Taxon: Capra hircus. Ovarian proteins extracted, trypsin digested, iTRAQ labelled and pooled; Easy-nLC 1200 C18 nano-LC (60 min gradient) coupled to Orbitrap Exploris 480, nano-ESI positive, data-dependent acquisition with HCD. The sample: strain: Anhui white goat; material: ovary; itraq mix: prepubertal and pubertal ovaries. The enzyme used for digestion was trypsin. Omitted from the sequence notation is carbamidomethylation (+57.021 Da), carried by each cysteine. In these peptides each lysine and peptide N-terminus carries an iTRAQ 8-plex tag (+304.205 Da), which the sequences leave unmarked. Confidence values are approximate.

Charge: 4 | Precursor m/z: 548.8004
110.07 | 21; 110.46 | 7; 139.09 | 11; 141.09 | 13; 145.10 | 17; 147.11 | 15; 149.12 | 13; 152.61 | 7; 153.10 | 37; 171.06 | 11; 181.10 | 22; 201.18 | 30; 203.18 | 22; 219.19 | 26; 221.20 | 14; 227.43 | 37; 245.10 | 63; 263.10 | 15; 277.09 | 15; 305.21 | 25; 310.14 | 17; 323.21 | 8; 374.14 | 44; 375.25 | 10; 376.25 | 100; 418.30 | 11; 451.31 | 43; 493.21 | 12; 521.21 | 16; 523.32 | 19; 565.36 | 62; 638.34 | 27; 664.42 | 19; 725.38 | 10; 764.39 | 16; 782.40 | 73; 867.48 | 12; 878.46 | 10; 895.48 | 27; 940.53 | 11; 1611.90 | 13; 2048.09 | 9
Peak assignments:
* 451.31 = y1
* 565.36 = y2
* 664.42 = y3
* 940.53 = y5
* 376.25 = b1
* 523.32 = b2
* 638.34 = b3
* 725.38 = b4
* 782.40 = b5
* 895.48 = b6
* 764.39 = b5-H2O
* 867.48 = a6
* 245.10 = PM[+15.9949] internal
* 263.10 = FD internal
* 277.09 = M[+15.9949]E internal
* 374.14 = PM[+15.9949]E internal
* 305.21 = tag ion
Putative peptide: AFDSGIIPM[+15.9949]EFVNK - 99%
Modified residues: oxidation on M9
Formula: C86[13C]14H158N22[15N]2O28S
Monoisotopic mass: 2191.1809 Da
Precursor error: -3.8 ppm
Share of listed intensity explained: 59%
Bond coverage: 10 of 13
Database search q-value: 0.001
From protein: ATP-citrate synthase (ACLY, A0A452FSK9)
Organism: Capra hircus
Precursor neutral mass: 2191.172 Da
Residues the ladder does not order: I7-M9, E10-F11